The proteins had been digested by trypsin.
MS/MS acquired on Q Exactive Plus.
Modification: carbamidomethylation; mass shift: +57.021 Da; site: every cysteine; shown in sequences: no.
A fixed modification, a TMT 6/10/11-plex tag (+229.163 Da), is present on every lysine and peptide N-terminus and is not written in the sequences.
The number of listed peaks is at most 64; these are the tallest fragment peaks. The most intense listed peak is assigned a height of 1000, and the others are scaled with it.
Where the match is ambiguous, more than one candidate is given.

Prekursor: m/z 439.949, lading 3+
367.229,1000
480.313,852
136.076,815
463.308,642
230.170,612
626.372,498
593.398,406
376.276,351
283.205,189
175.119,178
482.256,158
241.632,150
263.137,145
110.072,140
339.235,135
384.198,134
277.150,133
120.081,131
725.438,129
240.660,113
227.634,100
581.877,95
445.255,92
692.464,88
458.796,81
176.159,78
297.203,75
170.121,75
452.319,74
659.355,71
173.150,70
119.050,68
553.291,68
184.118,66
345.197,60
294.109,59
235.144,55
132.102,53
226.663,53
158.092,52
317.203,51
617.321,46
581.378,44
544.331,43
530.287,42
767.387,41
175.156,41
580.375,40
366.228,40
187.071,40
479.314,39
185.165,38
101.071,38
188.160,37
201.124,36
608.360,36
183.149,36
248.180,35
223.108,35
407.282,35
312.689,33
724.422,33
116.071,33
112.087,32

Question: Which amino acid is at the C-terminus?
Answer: Lysine (K).

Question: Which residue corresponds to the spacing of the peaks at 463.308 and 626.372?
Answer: The interval measures 163.064 and matches tyrosine (Y), residue mass 163.063.

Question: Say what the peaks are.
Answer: y1 +K (376.28) | y2 +S (463.31) | y3 +Y (626.37) | y4 +V (725.44) | b1 +H (367.23) | b1^2 (184.12) | b2 +L (480.31) | b2^2 (240.66) | b3 +L (593.40) | b3^2 (297.20) | b4 +V (692.46) | y3-H2O (608.36) | a1 (339.24) | a2 (452.32) | internal VY-CO (235.14) | internal VY (263.14) | Imm-H (110.07) | Imm-Y (136.08) | tag ion (230.17)

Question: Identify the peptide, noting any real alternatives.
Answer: HLLVYSK
Posterior probability: 98%
Runners-up: none found

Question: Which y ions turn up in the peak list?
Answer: y1, y2, y3 and y4.

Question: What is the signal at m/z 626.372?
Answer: The peak at m/z 626.372 belongs to y3, i.e. the last 3 residues (YSK), charge 1+.

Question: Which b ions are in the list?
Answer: b1, b2, b3 and b4.